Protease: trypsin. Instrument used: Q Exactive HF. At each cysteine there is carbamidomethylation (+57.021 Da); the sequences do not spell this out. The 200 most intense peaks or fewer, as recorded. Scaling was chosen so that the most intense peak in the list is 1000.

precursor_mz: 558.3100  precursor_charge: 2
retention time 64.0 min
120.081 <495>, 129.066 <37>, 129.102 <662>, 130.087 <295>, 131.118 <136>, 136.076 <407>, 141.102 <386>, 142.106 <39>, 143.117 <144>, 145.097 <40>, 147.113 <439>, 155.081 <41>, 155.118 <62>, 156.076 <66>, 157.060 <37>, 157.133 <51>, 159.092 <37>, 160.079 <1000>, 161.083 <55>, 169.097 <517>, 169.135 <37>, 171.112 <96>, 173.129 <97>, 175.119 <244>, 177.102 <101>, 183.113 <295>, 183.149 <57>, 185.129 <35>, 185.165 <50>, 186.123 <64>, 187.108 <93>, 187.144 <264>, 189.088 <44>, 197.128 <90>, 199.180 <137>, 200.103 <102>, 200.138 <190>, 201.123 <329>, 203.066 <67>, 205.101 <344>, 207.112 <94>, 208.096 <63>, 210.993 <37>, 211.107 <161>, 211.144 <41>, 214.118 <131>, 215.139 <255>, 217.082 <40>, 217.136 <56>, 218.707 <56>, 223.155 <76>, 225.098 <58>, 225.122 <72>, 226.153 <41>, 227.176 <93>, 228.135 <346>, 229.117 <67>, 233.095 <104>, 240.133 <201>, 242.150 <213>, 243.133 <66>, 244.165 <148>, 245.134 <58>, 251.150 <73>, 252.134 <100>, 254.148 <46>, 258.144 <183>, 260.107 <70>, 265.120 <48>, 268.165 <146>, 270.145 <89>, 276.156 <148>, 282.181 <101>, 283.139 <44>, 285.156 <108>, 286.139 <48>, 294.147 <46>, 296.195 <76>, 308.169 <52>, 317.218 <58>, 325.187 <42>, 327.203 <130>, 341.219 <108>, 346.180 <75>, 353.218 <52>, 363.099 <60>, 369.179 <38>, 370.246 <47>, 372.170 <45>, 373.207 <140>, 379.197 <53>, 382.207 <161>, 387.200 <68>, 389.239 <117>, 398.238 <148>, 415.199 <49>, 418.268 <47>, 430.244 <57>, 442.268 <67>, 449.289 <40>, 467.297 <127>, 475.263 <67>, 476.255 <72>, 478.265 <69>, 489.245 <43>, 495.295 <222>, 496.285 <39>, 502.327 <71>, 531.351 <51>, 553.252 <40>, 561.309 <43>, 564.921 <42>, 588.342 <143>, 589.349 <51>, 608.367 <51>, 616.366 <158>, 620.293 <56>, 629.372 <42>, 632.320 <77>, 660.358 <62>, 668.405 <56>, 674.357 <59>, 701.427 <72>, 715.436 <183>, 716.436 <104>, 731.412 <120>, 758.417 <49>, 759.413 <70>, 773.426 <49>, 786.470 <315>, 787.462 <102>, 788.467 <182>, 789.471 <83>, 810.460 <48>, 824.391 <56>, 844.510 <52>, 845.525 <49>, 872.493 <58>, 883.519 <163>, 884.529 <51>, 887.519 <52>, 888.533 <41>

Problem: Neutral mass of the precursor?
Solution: Computed: 1114.605 Da. Method: (m/z − 1.00728) × 2.

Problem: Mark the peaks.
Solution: y1 +K = 147.113 | y2 +E = 276.156 | y3 +L = 389.239 | y4 +L = 502.327 | y5 +N = 616.366 | y6 +V = 715.436 | y7 +A = 786.470 | y8 +P = 883.519 | y8++ = 442.268 | b2 +MT = 233.095 | y1-H2O = 129.102 | y1-NH3 = 130.087 | y2-H2O = 258.144 | a2 = 205.101 | y6 isotope = 716.436 | y8 isotope = 884.529

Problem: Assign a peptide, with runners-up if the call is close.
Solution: MTPAVNLLEK
Est. probability: 0.99
Another precursor seems to contribute: LNVSIIAQTR (2+), giving y1 = 175.119 | b2 = 228.135 | b3 = 327.203 | y4 = 475.263 | y6 = 701.427 | y7 = 788.467